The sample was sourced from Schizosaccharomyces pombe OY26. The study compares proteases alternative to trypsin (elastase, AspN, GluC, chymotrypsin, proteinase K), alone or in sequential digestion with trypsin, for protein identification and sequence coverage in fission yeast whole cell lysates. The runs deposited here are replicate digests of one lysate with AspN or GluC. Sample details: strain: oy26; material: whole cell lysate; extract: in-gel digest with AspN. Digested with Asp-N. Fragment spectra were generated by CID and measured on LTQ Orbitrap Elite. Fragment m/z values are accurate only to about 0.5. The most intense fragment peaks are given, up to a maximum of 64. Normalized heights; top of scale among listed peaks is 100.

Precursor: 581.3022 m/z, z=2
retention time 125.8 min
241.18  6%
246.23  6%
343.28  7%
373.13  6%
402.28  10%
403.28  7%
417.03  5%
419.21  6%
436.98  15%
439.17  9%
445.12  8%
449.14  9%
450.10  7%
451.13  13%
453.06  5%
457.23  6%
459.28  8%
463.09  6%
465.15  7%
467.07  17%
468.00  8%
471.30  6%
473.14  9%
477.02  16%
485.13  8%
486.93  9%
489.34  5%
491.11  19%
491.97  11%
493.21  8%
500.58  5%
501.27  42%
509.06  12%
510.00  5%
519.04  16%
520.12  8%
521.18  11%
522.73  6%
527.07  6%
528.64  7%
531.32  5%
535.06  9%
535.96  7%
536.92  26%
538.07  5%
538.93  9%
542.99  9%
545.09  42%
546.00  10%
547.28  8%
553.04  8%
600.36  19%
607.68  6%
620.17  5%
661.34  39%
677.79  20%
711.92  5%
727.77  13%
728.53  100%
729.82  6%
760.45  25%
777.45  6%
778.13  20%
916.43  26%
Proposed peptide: DAPMFVVGVNL
Assignment confidence: 0.70
Annotated peaks: {"y2": 246.23, "y4": 402.28, "y5": 501.27, "y6": 600.36, "b6": 661.34, "b7": 760.45, "b9": 916.43}